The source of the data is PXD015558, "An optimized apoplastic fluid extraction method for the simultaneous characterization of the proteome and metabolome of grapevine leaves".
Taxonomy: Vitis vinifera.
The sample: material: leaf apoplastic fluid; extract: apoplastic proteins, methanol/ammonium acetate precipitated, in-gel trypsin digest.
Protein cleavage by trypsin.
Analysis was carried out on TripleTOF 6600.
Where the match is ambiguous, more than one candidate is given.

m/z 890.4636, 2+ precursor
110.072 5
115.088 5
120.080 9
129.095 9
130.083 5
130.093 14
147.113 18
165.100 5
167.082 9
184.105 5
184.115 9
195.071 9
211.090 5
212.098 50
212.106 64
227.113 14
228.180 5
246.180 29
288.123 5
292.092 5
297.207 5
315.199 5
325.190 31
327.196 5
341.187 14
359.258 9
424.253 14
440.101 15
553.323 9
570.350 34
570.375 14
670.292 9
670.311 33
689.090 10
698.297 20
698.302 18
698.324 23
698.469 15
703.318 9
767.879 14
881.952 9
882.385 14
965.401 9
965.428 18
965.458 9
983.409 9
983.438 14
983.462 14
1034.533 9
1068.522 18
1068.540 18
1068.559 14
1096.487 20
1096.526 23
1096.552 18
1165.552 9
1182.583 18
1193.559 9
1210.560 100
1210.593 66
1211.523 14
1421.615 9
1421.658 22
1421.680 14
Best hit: SRFC[Carbamidomethyl]FPSTLNPNLVK
Reliability: very high
Formula: C80H126N22O22S
Calculated mass: 1778.9138 Da
Precursor mass error: -0.6 ppm
Explained intensity: 46%
Cleavages seen: 8 of 14
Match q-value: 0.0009
Taxon: Vitis vinifera
Precursor neutral mass: 1778.913 Da
Residues the ladder does not order: S1-F5, P6-S7, P11-N12
What each peak is:
| m/z | ion |
|---|---|
| 147.113 | y1 |
| 246.180 | y2 |
| 359.258 | y3 |
| 570.350 | y5 |
| 698.302 | b5 |
| 882.385 | b7 |
| 983.438 | b8 |
| 1096.526 | b9 |
| 1210.560 | b10 |
| 1421.658 | b12 |
| 767.879 | b13++ |
| 130.083 | y1-NH3 |
| 553.323 | y5-NH3 |
| 227.113 | b2-NH3 |
| 965.428 | b8-H2O |
| 1193.559 | b10-NH3 |
| 670.311 | a5 |
| 1068.522 | a9 |
| 1182.583 | a10 |
| 881.952 | precursor-NH3++ |
| 325.190 | int. LNP |
| 327.196 | int. NLV |
| 424.253 | int. PNLV |
| 120.080 | imm(F) |